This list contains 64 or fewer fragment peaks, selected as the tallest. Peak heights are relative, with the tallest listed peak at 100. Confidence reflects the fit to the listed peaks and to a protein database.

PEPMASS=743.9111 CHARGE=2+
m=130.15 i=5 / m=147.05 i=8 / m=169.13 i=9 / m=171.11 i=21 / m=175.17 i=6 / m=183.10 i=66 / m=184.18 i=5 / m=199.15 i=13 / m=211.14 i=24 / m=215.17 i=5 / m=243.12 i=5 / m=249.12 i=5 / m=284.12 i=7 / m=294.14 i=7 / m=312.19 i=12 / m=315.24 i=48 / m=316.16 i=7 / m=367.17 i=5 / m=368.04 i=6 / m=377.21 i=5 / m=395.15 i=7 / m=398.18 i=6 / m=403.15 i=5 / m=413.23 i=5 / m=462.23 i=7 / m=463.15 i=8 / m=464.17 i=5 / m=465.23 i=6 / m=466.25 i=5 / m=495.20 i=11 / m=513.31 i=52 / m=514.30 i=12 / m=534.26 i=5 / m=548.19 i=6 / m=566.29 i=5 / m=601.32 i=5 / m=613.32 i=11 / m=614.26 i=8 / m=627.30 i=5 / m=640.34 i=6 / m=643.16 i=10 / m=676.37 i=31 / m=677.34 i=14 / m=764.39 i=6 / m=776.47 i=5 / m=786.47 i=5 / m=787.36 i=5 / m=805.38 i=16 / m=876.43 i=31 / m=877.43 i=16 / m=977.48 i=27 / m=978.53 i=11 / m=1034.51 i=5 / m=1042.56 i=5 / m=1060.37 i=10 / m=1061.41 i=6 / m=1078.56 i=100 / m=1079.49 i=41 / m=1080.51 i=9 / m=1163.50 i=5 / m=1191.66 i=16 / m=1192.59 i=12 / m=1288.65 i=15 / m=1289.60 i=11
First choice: VVPITTAEYPTPAK
Estimated confidence: secure, 99%
Chemical formula: C69H111N15O21; Precursor error: -0.2 ppm; Explained intensity: 61%; Cleavages seen: 10 of 13; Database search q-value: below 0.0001; Protein match: dTDP-4-dehydrorhamnose reductase (Tery_1344, Q116B5); Protein positions: 241-254; Taxon: Trichodesmium erythraeum; Stretches of unproven order: P10-T11, P12-A13
Labelled peaks:
130.15	y1-NH3+
147.05	y1+
171.11	a2+
199.15	b2+
315.24	y3+
398.18	y4-H2O+
403.15	y7++
495.20	y5-H2O+
513.31	y5+
514.30	y5+ M+1
676.37	y6+
677.34	y6+ M+1
787.36	y7-H2O+
805.38	y7+
876.43	y8+
877.43	y8+ M+1
977.48	y9+
978.53	y9+ M+1
1078.56	y10+
1079.49	y10+ M+1
1191.66	y11+
1192.59	y11+ M+1
1288.65	y12+
1289.60	y12+ M+1

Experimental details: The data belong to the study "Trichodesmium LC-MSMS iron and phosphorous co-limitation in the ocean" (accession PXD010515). Organism(s): Trichodesmium erythraeum IMS101. Sample conditions: strain: IMS101. The proteins had been digested by trypsin. The data come from Orbitrap Fusion. Fragment m/z values are accurate only to about 0.5.